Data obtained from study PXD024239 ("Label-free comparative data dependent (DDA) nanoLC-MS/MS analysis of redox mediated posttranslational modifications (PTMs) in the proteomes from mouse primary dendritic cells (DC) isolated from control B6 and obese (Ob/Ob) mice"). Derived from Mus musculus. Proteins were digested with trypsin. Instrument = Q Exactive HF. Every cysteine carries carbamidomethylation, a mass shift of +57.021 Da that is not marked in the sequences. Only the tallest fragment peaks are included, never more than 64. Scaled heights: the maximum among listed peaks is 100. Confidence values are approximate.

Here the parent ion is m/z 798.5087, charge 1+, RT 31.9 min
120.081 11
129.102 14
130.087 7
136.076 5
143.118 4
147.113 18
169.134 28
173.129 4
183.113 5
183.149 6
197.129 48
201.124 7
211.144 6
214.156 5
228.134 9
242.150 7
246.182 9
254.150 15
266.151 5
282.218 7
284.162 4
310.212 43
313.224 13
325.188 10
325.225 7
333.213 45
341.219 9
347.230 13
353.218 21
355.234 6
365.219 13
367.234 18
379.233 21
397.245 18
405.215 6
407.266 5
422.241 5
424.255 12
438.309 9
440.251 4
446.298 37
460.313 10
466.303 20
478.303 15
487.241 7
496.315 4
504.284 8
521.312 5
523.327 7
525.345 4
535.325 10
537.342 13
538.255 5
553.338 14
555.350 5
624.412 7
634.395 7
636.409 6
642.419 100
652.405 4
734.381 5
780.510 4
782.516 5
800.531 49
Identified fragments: 147.113 y1 +K, 246.182 y2 +V, 333.213 y3 +S, 446.298 y4 +I, 642.419 y6 +PV, 254.150 b3 +GVP, 353.218 b4 +V, 466.303 b5 +I, 553.338 b6 +S, 652.405 b7 +V, 624.412 y6-H2O, 535.325 b6-H2O, 634.395 b7-H2O, 129.102 a2, 325.225 a4, 438.309 a5, 310.212 internal-PVI, 397.245 internal-PVIS, 496.315 internal-PVISV
Putative peptide: GVPVISVK (prob. 98%)
Elemental formula: C37H67N9O10
Calculated monoisotopic mass: 797.5011 Da
Precursor mass error: +0.4 ppm
Intensity explained: 47%
Cleavages seen: 6 of 7
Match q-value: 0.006
Source protein: Scaffold attachment factor B1 (Safb, D3YXK2)
Organism: Mus musculus
Observed mass: 797.501 Da
Stretches of unproven order: G1-V2